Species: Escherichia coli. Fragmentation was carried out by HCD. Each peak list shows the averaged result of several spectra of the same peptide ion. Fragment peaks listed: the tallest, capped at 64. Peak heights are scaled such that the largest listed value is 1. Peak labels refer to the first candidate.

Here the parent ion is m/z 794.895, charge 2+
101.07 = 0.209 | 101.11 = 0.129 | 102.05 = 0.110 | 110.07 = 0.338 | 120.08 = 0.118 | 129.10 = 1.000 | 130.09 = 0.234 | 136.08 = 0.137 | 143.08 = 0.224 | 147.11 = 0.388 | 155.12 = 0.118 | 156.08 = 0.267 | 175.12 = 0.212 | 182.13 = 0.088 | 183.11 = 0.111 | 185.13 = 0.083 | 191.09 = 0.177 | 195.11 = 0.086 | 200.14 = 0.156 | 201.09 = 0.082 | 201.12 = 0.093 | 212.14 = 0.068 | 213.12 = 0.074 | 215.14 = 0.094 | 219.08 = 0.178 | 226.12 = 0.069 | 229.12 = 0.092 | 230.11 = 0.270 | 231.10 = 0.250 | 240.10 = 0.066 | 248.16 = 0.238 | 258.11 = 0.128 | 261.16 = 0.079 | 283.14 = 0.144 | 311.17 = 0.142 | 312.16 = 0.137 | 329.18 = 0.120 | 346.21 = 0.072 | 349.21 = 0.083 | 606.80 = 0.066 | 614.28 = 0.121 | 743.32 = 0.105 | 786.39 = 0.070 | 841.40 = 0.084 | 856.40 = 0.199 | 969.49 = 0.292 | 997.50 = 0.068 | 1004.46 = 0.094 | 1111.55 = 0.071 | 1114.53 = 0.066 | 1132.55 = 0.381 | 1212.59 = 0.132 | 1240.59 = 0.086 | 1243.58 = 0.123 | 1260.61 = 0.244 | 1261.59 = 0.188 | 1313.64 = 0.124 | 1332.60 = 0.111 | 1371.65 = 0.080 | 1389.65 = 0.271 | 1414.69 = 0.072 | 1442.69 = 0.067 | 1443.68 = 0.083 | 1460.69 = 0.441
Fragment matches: 147.11: y1; 248.16: y2; 349.21: y3; 743.32: y6; 856.40: y7; 969.49: y8; 1132.55: y9; 1260.61: y10; 1389.65: y11; 1460.69: y12; 200.14: b2; 329.18: b3; 997.50: b8; 1111.55: b9; 1240.59: b10; 1442.69: b12; 129.10: y1-18; 130.09: y1-17; 1243.58: y10-17; 1371.65: y11-18; 182.13: b2-18; 183.11: b2-17; 311.17: b3-18; 312.16: b3-17; 101.11: a1; 1212.59: a10; 1414.69: a12; 786.39: precursor-17^2; 201.09: AE internal; 230.11: EQ-28 internal; 231.10: ET internal; 240.10: EQ-18 internal; 258.11: EQ internal; 101.07: Imm-Q; 102.05: Imm-E; 136.08: Imm-Y; 1261.59: y10 M+1; 1443.68: b12 M+1
Possible sequences:
1. KAEQYLLENETTK with a sodium ion in place of a proton (+21.982 Da) (unlocalised) (99%)
Source protein: Aspartate aminotransferase (aspC, P00509); Location: 51-63